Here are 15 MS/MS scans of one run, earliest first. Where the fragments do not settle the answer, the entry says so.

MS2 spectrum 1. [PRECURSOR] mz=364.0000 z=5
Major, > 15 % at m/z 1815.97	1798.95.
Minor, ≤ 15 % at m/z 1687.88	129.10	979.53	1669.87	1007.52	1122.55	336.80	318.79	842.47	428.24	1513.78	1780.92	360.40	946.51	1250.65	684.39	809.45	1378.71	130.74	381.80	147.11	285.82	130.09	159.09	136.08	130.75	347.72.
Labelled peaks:
147.11	y1 +K
347.72	y5^2
809.45	y6 +D
946.51	y7 +H
428.24	b3 +RRD
684.39	b5 +QK
1007.52	b7 +WH
1122.55	b8 +D
1250.65	b9 +K
1378.71	b10 +Q
1669.87	b12 +YK
129.10	y1-H2O
130.09	y1-NH3
979.53	a7
360.40	parent-H2O^5
1815.97	parent
136.08	imm. Y
159.09	imm. W
Ranking: {"RRDQKWHDKQYKK": "almost certain, 99%"}

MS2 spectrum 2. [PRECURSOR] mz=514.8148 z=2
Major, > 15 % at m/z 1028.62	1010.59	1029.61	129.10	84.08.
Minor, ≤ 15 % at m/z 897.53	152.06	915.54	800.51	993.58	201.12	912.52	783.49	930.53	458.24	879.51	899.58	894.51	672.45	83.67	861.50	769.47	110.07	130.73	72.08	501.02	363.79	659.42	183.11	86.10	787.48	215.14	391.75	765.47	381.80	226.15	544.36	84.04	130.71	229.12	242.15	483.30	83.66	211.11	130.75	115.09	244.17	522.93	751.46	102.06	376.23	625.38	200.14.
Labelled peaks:
544.36	y4
672.45	y5 +K
800.51	y6 +Q
899.58	y7 +V
229.12	b2 +EV
769.47	b6
897.53	b7 +Q
242.15	y2-H2O
783.49	y6-NH3
211.11	b2-H2O
751.46	b6-H2O
376.23	b6-H2O^2
879.51	b7-H2O
102.06	a1
201.12	a2
1028.62	parent
72.08	imm. V
84.04	imm. E-H2O
84.08	imm. K-NH3
86.10	imm. L/I
Ranking: {"EVQKRKQL": "almost certain, 99%"}

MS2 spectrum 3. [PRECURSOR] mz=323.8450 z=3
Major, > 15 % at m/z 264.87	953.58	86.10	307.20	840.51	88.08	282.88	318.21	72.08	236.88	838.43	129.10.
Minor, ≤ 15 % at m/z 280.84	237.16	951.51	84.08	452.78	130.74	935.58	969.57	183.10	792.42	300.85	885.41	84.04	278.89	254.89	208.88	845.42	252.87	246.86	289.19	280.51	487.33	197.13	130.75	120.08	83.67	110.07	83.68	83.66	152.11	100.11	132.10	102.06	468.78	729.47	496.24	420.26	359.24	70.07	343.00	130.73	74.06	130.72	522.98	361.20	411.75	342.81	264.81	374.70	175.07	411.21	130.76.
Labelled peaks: none
Ranking: unassigned

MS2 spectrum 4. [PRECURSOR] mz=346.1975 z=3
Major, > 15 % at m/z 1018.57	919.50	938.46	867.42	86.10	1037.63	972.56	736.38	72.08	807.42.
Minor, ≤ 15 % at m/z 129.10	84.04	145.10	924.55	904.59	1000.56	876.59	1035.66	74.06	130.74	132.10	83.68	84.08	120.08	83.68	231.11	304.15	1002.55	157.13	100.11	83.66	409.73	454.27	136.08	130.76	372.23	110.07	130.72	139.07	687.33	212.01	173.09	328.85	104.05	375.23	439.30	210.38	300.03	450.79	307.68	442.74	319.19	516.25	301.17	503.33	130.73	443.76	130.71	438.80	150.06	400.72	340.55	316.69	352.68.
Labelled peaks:
375.23	y3 +RTV
503.33	y4 +K
316.69	y5^2 +E
454.27	y7^2 +FK
409.73	b6^2
919.50	b7 +T
307.68	y5-H2O^2
372.23	y6-NH3^2
516.25	b4-H2O
400.72	b6-H2O^2
72.08	imm. V
74.06	imm. T
84.04	imm. E-H2O
84.08	imm. K-NH3
120.08	imm. F
Ranking: {"EFKEKRTV": "almost certain, 98%"}

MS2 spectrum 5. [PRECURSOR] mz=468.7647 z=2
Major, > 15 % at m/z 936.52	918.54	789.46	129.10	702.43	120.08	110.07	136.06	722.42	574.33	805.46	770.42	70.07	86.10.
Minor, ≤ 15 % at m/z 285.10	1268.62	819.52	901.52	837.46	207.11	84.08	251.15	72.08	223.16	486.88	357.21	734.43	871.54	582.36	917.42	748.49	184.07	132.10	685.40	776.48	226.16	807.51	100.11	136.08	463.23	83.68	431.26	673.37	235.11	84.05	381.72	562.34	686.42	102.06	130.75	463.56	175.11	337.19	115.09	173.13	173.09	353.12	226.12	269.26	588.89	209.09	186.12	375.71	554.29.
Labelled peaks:
175.11	y2 +GV
574.33	y6
702.43	y7 +K
789.46	y8 +S
235.11	b2 +FS
381.72	b7^2
685.40	y7-NH3
207.11	a2
936.52	parent
72.08	imm. V
84.08	imm. K-NH3
120.08	imm. F
Ranking: {"FSKSRGVGV": "more likely than not, 65%"}

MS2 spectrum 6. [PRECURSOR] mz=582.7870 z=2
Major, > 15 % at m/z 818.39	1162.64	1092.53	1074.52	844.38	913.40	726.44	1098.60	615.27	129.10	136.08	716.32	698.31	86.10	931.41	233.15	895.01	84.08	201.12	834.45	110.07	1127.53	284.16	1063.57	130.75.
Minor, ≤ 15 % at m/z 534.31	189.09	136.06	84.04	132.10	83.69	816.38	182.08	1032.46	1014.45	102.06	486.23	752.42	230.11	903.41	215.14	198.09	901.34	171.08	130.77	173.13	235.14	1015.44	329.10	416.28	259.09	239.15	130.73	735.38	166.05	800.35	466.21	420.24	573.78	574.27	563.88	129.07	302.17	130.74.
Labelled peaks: none
Ranking: unidentified

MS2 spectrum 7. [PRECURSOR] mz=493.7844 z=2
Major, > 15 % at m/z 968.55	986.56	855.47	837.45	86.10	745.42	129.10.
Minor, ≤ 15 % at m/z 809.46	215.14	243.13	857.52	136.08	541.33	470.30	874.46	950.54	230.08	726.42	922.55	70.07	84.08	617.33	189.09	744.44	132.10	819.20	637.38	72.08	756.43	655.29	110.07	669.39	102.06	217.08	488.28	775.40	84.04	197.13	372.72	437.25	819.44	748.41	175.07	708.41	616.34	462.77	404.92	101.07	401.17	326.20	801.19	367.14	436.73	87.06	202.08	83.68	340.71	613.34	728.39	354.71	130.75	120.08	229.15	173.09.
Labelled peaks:
132.10	y1 +L
616.34	y5
744.44	y6 +K
372.72	y6^2
857.52	y7 +L
243.13	b2 +EL
726.42	b6
855.47	b7 +E
637.38	b5-H2O
708.41	b6-H2O
354.71	b6-H2O^2
837.45	b7-H2O
102.06	a1
215.14	a2
986.56	parent
84.04	imm. E-H2O
84.08	imm. K-NH3
86.10	imm. L/I
101.07	imm. Q
Ranking: {"ELKRQAEL": "highly likely, 95%"}

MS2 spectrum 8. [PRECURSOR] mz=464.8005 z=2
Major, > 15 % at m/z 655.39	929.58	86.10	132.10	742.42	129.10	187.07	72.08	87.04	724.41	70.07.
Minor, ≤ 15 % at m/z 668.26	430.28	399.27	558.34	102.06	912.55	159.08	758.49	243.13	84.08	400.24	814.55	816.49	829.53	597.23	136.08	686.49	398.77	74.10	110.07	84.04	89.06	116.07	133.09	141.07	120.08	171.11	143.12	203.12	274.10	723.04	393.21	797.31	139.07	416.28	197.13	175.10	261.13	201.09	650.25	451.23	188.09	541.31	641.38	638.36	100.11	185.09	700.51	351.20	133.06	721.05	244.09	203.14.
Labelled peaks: none
Ranking: no confident match
Part of the spectrum fits: GESPQARAL [z=2] - y1 132.10, b2 187.07, y2 203.14, b3 274.10, y4 430.28, y5 558.34, y6 655.39, y7 742.42

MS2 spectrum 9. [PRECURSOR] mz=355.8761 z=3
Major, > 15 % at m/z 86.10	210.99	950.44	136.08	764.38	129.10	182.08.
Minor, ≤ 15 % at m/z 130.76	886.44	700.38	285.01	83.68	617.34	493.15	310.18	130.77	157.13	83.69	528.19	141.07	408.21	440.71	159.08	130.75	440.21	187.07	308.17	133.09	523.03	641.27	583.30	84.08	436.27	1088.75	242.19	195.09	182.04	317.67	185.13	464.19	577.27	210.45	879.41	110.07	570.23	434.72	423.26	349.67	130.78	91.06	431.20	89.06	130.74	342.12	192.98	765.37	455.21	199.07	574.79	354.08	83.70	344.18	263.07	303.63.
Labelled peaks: none
Ranking: unknown
Part of the spectrum fits: IADM[Oxidation]GHLKY [z=3] - y1 182.08, b2 185.13, y2 310.18, y3 423.26, y5 617.34, b6 641.27, y6 764.38, y7 879.41, y8 950.44

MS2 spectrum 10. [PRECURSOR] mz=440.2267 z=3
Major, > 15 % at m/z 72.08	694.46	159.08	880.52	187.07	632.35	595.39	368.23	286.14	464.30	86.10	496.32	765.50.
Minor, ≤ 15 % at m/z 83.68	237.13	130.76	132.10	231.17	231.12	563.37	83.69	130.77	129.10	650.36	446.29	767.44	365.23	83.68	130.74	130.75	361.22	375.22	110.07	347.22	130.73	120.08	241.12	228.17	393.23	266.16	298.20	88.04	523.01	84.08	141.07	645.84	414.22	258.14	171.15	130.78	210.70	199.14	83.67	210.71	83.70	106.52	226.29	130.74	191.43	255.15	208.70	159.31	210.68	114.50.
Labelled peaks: none
Ranking: not identified
Part of the spectrum fits: DAVVKHVL [z=2] - y1 132.10, b2 187.07, y2 231.17, b3 286.14, y3 368.23, y4 496.32, y5 595.39, b6 650.36, y6 694.46, y7 765.50

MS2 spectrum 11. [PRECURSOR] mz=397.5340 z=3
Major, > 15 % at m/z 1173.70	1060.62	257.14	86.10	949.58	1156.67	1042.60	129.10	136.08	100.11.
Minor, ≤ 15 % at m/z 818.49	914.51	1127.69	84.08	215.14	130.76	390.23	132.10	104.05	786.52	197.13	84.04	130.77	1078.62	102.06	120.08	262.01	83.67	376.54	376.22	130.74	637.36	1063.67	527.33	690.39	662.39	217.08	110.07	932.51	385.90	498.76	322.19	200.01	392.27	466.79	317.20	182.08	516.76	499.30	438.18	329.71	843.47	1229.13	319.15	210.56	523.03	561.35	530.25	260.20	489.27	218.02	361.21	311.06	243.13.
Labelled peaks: none
Ranking: no reliable match

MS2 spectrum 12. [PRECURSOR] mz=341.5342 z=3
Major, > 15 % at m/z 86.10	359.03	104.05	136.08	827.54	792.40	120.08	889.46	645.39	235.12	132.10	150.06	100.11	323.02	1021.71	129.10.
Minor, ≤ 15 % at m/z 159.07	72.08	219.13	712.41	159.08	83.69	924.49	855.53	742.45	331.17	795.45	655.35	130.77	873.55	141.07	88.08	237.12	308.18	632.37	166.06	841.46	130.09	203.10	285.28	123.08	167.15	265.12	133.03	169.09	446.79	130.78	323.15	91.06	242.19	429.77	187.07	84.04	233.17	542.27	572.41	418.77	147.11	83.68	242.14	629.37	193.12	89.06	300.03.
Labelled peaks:
132.10	y1 +L
572.41	y5
418.77	y7^2 +YT
187.07	b2 +GE
242.19	y2-H2O
159.08	a2
84.04	imm. E-H2O
86.10	imm. L/I
136.08	imm. Y
Ranking: {"GEYTAKIKL": "about even, 40%"}

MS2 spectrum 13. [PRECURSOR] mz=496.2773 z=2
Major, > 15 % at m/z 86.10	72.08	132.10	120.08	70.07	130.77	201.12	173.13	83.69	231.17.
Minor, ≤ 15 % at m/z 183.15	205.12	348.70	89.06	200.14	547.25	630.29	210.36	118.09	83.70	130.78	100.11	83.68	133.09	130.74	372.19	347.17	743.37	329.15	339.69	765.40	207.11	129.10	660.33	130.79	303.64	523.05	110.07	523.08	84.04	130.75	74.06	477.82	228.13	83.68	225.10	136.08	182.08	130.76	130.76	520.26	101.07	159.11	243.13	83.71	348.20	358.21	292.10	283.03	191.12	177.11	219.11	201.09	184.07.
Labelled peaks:
132.10	y1 +L
231.17	y2 +V
219.11	b2 +FA
347.17	b3 +Q
547.25	b5 +EA
660.33	b6 +L
743.37	b7-H2O
191.12	a2
173.13	int(TV-CO)
201.09	int(EA)
201.12	int(TV)
329.15	int(AQE)
72.08	imm. V
74.06	imm. T
84.04	imm. E-H2O
86.10	imm. L/I
101.07	imm. Q
120.08	imm. F
Ranking: {"FAQEALTVL": "highly likely, 90%"}

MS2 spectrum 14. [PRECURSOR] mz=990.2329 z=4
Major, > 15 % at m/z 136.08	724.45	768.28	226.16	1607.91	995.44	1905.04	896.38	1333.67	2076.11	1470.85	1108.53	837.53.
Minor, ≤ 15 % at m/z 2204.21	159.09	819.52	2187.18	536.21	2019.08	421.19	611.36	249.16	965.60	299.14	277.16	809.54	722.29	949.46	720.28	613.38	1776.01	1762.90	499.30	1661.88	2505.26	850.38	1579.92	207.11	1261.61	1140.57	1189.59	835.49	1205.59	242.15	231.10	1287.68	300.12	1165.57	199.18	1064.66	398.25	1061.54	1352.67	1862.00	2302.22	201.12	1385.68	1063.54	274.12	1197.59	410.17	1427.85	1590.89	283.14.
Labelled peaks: none
Ranking: no confident match

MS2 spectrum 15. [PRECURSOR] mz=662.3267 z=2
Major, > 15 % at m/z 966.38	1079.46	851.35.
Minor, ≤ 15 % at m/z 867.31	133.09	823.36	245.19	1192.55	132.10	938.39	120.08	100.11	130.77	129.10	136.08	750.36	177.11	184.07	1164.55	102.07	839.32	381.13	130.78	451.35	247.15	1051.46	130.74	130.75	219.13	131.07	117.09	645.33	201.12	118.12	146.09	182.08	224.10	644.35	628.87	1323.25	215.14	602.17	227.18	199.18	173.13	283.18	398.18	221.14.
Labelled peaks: none
Ranking: unidentified

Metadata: The sample material stems from Homo sapiens. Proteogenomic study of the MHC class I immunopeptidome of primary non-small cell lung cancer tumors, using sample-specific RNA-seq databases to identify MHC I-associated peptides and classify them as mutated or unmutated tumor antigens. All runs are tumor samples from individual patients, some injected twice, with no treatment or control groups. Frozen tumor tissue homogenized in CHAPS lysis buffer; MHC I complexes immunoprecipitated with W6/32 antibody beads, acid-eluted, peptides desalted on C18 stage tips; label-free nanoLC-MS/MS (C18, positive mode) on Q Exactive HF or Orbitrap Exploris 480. Sample conditions: material: lung tumor tissue; clinical group: non-small cell lung carcinoma; extract: MHC class I immunoprecipitation (W6/32), eluted peptides. Protease treatment was omitted before the peptides were measured.